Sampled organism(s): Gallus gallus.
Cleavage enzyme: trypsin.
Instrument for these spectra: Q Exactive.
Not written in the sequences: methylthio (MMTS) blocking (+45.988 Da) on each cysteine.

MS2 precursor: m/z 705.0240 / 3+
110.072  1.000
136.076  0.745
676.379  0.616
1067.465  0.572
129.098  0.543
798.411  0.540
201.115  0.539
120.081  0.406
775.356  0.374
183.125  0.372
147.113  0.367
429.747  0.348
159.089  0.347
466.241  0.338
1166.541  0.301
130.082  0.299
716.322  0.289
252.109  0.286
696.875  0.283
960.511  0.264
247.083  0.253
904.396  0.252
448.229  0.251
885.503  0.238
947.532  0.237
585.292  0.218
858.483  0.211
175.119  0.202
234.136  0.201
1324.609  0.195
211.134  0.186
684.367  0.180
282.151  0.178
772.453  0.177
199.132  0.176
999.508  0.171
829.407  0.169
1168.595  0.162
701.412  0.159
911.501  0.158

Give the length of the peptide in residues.
Length: 19 residues.

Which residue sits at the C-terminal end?
Residue: lysine (K).

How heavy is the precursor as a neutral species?
Using (m/z − 1.00728) × 3, the mass is 2112.050 Da.

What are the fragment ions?
| m/z | ion |
|---|---|
| 147.113 | y(1) +K |
| 775.356 | y(7) |
| 904.396 | y(8) +E |
| 1067.465 | y(9) +Y |
| 1166.541 | y(10) +V |
| 1324.609 | y(12) +SA |
| 252.109 | b(2) +HN |
| 466.241 | b(4) +IT |
| 282.151 | b(5) 2+ +P |
| 676.379 | b(6) +L |
| 947.532 | b(9) +LSA |
| 448.229 | b(4)-H2O |
| 858.483 | b(8)-H2O |
| 429.747 | b(8)-H2O 2+ |
| 110.072 | Imm-H |
| 136.076 | Imm-Y |

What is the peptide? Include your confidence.
HNITPLLSAVYEGHVSCVK (prob. 0.99)
Looks chimeric with: ERVEAVNLAEGIIHDTESK/3 at m/z 704.03, with b(6) 684.367, y(6) 716.322, b(7) 798.411, y(7) 829.407, b(8) 911.501, y(9) 999.508, b(11) 1168.595